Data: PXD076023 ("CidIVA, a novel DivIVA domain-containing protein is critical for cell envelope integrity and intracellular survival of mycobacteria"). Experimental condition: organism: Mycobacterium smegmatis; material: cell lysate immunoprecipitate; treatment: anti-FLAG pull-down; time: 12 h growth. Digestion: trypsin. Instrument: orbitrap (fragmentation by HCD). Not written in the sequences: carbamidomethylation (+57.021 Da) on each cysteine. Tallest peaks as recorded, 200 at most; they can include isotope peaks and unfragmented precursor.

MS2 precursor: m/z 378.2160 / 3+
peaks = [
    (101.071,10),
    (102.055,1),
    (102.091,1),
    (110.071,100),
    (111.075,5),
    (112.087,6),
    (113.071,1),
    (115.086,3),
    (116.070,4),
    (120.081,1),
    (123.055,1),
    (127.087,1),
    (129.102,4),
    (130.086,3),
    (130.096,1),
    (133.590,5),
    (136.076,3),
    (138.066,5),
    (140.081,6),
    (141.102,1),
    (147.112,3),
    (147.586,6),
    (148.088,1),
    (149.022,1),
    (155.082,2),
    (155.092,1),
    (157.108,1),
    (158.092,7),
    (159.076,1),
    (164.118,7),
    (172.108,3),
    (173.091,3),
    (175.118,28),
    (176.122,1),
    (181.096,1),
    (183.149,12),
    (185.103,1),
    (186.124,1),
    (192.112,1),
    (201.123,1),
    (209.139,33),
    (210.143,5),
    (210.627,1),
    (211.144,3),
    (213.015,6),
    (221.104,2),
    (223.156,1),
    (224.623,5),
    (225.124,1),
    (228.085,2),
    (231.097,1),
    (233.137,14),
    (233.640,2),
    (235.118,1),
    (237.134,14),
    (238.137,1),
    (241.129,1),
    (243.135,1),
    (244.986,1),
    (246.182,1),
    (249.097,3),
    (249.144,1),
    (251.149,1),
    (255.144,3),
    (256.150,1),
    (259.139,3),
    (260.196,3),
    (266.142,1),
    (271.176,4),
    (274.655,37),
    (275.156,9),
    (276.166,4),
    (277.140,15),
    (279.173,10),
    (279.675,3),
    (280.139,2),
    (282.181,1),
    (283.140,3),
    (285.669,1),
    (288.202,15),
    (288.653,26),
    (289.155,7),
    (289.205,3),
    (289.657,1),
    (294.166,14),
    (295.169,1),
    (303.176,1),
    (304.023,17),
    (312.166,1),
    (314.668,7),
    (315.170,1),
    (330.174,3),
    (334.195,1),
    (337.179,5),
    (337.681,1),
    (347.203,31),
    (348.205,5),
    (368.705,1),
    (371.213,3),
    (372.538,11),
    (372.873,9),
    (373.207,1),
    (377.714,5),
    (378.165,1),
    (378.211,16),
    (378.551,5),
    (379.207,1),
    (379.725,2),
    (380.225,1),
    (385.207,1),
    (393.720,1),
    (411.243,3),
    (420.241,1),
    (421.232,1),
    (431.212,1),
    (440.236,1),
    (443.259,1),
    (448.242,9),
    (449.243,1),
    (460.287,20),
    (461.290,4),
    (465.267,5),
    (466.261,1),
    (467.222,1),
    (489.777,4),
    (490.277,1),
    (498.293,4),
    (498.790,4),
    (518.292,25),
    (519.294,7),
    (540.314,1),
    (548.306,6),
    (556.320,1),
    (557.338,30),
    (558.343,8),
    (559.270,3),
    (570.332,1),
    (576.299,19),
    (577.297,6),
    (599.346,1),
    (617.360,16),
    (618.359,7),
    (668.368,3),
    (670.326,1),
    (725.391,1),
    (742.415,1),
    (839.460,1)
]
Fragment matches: 175.118 = y1, 276.166 = y2, 347.203 = y3, 460.287 = y4, 557.338 = y5, 279.173 = y5++, 742.415 = y7, 420.241 = y8++, 498.293 = y9++, 294.166 = b2, 147.586 = b2++, 448.242 = b4, 224.623 = b4++, 576.299 = b5, 288.653 = b5++, 337.179 = b6++, 393.720 = b7++, 157.108 = y1-H2O, 158.092 = y1-NH3, 259.139 = y2-NH3, 330.174 = y3-NH3, 443.259 = y4-NH3, 540.314 = y5-NH3, 668.368 = y6-NH3, 334.195 = y6-H2O++, 725.391 = y7-NH3, 489.777 = y9-NH3++, 277.140 = b2-NH3, 431.212 = b4-NH3, 559.270 = b5-NH3, 280.139 = b5-NH3++, 385.207 = b7-NH3++, 548.306 = a5, 372.538 = precursor-NH3+++, 378.211 = precursor+++, 127.087 = internal PG-CO, 155.082 = internal PG, 173.091 = internal AT, 183.149 = internal PL-CO, 211.144 = internal PL, 282.181 = internal PLA, 283.140 = internal PGQ, 101.071 = imm(Q), 110.071 = imm(H), 112.087 = imm(R-NH3), 111.075 = imm(H) isotope, 148.088 = b2++ isotope, 176.122 = y1 isotope, 225.124 = b4++ isotope, 279.675 = y5++ isotope, 289.155 = b5++ isotope, 289.657 = b5++ 2nd isotope, 295.169 = b2 isotope, 337.681 = b6++ isotope, 348.205 = y3 isotope, 372.873 = precursor-NH3+++ isotope, 373.207 = precursor-NH3+++ 2nd isotope, 449.243 = b4 isotope, 461.290 = y4 isotope, 490.277 = y9-NH3++ isotope, 498.790 = y9++ isotope, 558.343 = y5 isotope, 577.297 = b5 isotope
Candidates, best first: {"HRPGQPLATR": "99%"}
Formula: C48H81N19O13
Monoisotopic mass: 1131.6261 Da
Precursor error: +0.0 ppm
Share of listed intensity explained: 59%
Backbone bonds with an ion: 9 of 9
Measured neutral mass: 1131.626 Da